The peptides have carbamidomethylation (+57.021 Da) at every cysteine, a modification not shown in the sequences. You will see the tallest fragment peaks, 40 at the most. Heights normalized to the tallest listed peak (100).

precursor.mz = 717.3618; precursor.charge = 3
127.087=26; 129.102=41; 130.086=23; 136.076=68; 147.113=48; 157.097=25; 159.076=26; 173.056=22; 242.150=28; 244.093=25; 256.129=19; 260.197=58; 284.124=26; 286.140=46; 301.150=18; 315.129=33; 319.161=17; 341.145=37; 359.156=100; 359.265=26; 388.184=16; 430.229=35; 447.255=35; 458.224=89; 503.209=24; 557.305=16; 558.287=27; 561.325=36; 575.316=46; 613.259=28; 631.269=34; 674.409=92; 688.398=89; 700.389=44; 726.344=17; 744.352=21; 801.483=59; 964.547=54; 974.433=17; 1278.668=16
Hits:
#1 TGTQDQIQN[Deamidated]AQYLLQNSVK | likely
#2 TGTQDQIQNAQ[Deamidated]YLLQNSVK | long shot
Positional isomers that this scan does not fully resolve.
Protein match: Heterogeneous nuclear ribonucleoprotein K (HNRNPK, P61978)
Organism: Homo sapiens
Observed mass: 2149.064 Da
Matched peaks (first sequence):
129.102  y1-H2O
130.086  y1-NH3
136.076  Imm-Y
147.113  y1
159.076  b2
242.150  internal QI
244.093  internal QD
301.150  internal NSV
315.129  internal QN[Deamidated]A
388.184  b4
430.229  y4-NH3
447.255  y4
503.209  b5
557.305  y5-H2O
558.287  y5-NH3
575.316  y5
613.259  b6-H2O
631.269  b6
688.398  y6
726.344  b7-H2O
744.352  b7
801.483  y7
964.547  y8
1278.668  y11

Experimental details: The analysed material came from Homo sapiens. Sample conditions: clinical group: histologically normal; time: adult; material: CD4+ T cells; extract: basic reversed-phase peptide fractionation; method: basic reversed-phase fractionation, LTQ Orbitrap Elite; fraction: 07. Note that fragmentation was by HCD.